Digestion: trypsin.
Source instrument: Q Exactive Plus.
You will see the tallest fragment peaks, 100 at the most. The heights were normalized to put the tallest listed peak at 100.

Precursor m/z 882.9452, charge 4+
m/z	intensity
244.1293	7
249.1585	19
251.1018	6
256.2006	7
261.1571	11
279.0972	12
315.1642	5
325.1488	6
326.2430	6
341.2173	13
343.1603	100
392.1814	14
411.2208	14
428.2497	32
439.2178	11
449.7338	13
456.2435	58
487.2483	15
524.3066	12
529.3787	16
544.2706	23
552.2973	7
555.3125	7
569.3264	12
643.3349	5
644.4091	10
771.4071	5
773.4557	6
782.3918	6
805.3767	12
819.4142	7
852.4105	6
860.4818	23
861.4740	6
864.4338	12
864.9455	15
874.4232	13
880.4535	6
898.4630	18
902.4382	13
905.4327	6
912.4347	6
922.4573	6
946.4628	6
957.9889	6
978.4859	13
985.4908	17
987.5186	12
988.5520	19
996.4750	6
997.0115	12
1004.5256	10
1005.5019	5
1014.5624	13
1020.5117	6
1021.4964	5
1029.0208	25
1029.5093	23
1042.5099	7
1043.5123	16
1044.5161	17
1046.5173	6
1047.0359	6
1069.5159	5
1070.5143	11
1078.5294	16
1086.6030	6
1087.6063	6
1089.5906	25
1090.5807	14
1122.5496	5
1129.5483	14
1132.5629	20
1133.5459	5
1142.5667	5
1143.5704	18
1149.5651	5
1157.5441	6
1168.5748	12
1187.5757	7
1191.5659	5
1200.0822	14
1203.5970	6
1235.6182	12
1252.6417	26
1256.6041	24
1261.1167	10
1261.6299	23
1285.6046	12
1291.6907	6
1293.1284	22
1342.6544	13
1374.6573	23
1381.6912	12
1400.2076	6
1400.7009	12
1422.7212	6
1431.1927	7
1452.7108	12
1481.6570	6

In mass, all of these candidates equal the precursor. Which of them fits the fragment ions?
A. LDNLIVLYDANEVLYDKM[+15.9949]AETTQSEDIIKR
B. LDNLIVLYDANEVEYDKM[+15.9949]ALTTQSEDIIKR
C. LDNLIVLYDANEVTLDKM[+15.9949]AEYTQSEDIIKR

The answer is C, LDNLIVLYDANEVTLDKM[+15.9949]AEYTQSEDIIKR.

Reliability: probable
Matched peaks: 343.16 [b3]; 456.24 [b4]; 428.25 [a4]; 1252.64 [y10]; 1029.02 [y17++]; 1089.59 [y9]; 860.48 [y7]; 1374.66 [y23++]; 1293.13 [y22++]; 988.55 [y8]; 529.38 [y4]; 1078.53 [y18++]; 392.18 [internal-LYD]; 1200.08 [y20++]; 1342.65 [y23-CH4SO++]; 341.22 [internal-NLI]; 978.49 [y16++]; 997.01 [y17-CH4SO++]; 1381.69 [y11]; 569.33 [b5]; 1452.71 [y12]; 864.43 [y14++]; 1235.62 [y21++]; 439.22 [b4-NH3]; 644.41 [y5]; 1261.12 [y22-CH4SO++]; 1431.19 [y24++]; 552.30 [b5-NH3]; 326.24 [internal-LIV]; 773.46 [y6]; 1020.51 [y17-NH3++]; 325.15 [b3-H2O]; 1191.57 [y20-NH3++]; 315.16 [a3]